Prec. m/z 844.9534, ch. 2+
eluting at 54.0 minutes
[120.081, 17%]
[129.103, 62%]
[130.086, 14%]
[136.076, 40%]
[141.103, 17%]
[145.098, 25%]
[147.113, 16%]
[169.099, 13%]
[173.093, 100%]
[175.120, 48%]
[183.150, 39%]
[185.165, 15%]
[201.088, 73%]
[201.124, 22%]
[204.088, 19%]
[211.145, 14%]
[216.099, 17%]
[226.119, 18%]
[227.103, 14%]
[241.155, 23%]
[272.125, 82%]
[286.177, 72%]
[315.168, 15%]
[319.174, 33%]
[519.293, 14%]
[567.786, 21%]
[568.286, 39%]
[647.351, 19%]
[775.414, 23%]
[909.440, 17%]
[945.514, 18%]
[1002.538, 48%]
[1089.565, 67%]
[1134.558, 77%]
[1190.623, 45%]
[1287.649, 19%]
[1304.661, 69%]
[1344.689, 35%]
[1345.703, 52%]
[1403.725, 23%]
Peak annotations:
175.120 → y1 +R
319.174 → y3 +SG
519.293 → y5 +SI
647.351 → y6 +Q
775.414 → y7 +Q
945.514 → y9 +GL
1002.538 → y10 +G
1089.565 → y11 +S
1190.623 → y12 +T
1304.661 → y13 +N
1403.725 → y14 +V
173.093 → b2 +TA
286.177 → b3 +I
1287.649 → y13-NH3
145.098 → a2
201.124 → internal SI
216.099 → internal NT
315.168 → internal VNT
Proposed sequence: TAIVNTSGGLQQSISGR - 99%
Chemical formula: C69H121N23O26 | Error: +4.1 ppm | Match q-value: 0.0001 | Stretches of unproven order: T1-A2, G9-L10, S13-I14, S15-G16

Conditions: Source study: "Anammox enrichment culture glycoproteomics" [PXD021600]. Organisms in this study: Candidatus Kuenenia stuttgartensis and Candidatus Brocadia sapporoensis. Experimental condition: material: enrichment culture biomass. The digesting enzyme was trypsin. Instrument used: Q Exactive. Fragmentation used: HCD.